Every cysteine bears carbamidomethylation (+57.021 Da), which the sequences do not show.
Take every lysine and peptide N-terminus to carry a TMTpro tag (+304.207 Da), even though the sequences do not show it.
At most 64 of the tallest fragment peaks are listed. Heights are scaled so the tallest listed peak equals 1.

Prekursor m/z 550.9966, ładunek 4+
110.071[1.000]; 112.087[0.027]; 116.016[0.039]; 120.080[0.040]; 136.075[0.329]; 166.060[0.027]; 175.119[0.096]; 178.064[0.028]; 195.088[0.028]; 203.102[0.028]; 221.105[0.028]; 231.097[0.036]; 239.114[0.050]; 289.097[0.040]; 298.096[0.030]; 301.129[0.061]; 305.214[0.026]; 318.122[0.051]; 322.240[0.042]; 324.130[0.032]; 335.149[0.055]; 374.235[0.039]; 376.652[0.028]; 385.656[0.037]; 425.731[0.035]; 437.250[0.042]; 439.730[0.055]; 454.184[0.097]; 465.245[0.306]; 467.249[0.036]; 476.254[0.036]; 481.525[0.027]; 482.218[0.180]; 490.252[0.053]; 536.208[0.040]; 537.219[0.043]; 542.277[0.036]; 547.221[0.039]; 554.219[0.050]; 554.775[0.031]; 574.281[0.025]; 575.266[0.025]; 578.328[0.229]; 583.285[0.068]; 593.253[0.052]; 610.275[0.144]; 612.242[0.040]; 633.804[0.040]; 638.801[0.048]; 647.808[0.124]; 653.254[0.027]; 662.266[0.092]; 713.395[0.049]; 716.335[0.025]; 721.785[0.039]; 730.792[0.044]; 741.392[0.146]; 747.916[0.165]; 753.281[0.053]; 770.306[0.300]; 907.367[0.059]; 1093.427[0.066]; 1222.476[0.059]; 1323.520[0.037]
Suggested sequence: CLYHTEGEHCQFCR 0.99
PTMs: only the fixed ones | Elemental formula: C86[13C]7H138N26[15N]2O28S3 | Calculated monoisotopic mass: 2199.9573 Da | Error: -0.0 ppm | Share of listed intensity explained: 85% | Backbone bonds with an ion: 13 of 13 | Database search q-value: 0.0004 | From protein: Laminin subunit beta-1 (LAMB1, P07942) | Residues: 1000-1013 | Protein's organism: Homo sapiens
Assigned peaks:
110.071[1.000] "imm(H)"; 112.087[0.027] "imm(R-NH3)"; 116.016[0.039] "unassigned"; 120.080[0.040] "imm(F)"; 136.075[0.329] "imm(Y)"; 166.060[0.027] "unassigned"; 175.119[0.096] "y1"; 178.064[0.028] "unassigned"; 195.088[0.028] "unassigned"; 203.102[0.028] "int. TE-CO"; 221.105[0.028] "int. HT-H2O"; 231.097[0.036] "int. TE"; 239.114[0.050] "int. HT"; 289.097[0.040] "int. CQ"; 298.096[0.030] "int. HC"; 301.129[0.061] "int. YH"; 305.214[0.026] "whole tag"; 318.122[0.051] "y2-NH3"; 322.240[0.042] "unassigned"; 324.130[0.032] "int. GEH"; 335.149[0.055] "y2"; 374.235[0.039] "unassigned"; 376.652[0.028] "unassigned"; 385.656[0.037] "y5(2+)"; 425.731[0.035] "unassigned"; 437.250[0.042] "a1"; 439.730[0.055] "b4(2+)"; 454.184[0.097] "y6(2+)"; 465.245[0.306] "b1"; 467.249[0.036] "unassigned"; 476.254[0.036] "unassigned"; 481.525[0.027] "unassigned"; 482.218[0.180] "y3"; 490.252[0.053] "b5(2+)"; 536.208[0.040] "unassigned"; 537.219[0.043] "unassigned"; 542.277[0.036] "unassigned"; 547.221[0.039] "y8(2+)"; 554.219[0.050] "unassigned"; 554.775[0.031] "b6(2+)"; 574.281[0.025] "b7-H2O(2+)"; 575.266[0.025] "unassigned"; 578.328[0.229] "b2"; 583.285[0.068] "b7(2+)"; 593.253[0.052] "y4-NH3"; 610.275[0.144] "y4"; 612.242[0.040] "unassigned"; 633.804[0.040] "unassigned"; 638.801[0.048] "b8-H2O(2+)"; 647.808[0.124] "b8(2+)"; 653.254[0.027] "y10-H2O(2+)"; 662.266[0.092] "y10(2+)"; 713.395[0.049] "a3"; 716.335[0.025] "b9(2+)"; 721.785[0.039] "y11-H2O(2+)"; 730.792[0.044] "y11(2+)"; 741.392[0.146] "b3"; 747.916[0.165] "unassigned"; 753.281[0.053] "y5-NH3"; 770.306[0.300] "y5"; 907.367[0.059] "y6"; 1093.427[0.066] "y8"; 1222.476[0.059] "y9"; 1323.520[0.037] "y10"

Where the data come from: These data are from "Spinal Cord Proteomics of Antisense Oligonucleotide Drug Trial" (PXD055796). The sample was taken from Homo sapiens. The sample: run type: fraction series; material: spinal cord tissue; extract: high-pH reversed-phase peptide fraction; fraction: 60. Digestion protease: trypsin. The instrument in this experiment was Orbitrap Astral; ions were fragmented by HCD.